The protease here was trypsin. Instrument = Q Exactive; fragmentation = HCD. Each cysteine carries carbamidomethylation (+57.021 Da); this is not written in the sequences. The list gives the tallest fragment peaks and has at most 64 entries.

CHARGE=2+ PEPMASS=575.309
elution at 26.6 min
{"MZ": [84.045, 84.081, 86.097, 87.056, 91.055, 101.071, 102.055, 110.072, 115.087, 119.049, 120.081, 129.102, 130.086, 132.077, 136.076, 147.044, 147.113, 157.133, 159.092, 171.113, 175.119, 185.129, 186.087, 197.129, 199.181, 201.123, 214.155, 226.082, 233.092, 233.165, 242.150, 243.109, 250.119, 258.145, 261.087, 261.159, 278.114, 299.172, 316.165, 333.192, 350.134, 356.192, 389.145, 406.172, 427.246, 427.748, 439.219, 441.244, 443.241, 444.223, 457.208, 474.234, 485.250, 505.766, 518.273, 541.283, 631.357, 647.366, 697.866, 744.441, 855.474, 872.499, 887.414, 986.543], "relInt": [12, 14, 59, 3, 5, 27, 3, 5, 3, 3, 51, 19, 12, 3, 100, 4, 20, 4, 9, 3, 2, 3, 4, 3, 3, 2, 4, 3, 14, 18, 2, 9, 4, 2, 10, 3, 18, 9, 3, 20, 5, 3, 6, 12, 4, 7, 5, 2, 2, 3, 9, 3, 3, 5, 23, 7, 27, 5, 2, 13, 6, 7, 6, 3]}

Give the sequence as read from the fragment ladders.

For the precursor at m/z 575.309 in charge state 2+, the neutral mass is 1148.603 Da.

With water plus a proton (19.018) as the starting point, the y ladder from the C-terminus reads:
y1 147.113: +128.095 = K
y2 333.192: +186.079 = W
y4 518.273: +185.081 = a gap consistent with A + N, or G + Q
y5 631.357: +113.084 = L/I
y6 744.441: +113.084 = L/I
y7 872.499: +128.058 = Q
y8 986.543: +114.044 = N
Remaining mass between the last y ion and MH+: 163.07 = Y

From a start of one proton (1.007), the b ions read from the N-terminal end:
b2 278.114: +277.107 = a gap consistent with N + Y
b3 406.172: +128.058 = Q

What the steps support is YNQLL(185.081 Da)WK; they leave the rest open. Any L could be I.

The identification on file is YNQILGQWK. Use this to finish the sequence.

185.081 Da is GQ, whose residues add up to 185.080.
The peptide's calculated mass is 1148.598 Da.

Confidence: very strong, 99%
Assignments:
Q-NH3 immonium: 84.045
K-NH3 immonium: 84.081
L/I immonium: 86.097
N immonium: 87.056
Q immonium: 101.071
y1-H2O: 129.102
y1-NH3: 130.086
Y immonium: 136.076
y1: 147.113
W immonium: 159.092
internal LG: 171.113
internal GQ: 186.087
internal QI-CO: 214.155
internal QI: 242.150
internal NQ: 243.109
a2: 250.119
b2-NH3: 261.087
b2: 278.114
internal LGQ: 299.172
y2-NH3: 316.165
y2: 333.192
internal NQI: 356.192
b3-NH3: 389.145
b3: 406.172
y3-H2O: 443.241
y3-NH3: 444.223
internal LGQW: 485.250
y4: 518.273
y5: 631.357
y6: 744.441
y7-NH3: 855.474
y7: 872.499
y8: 986.543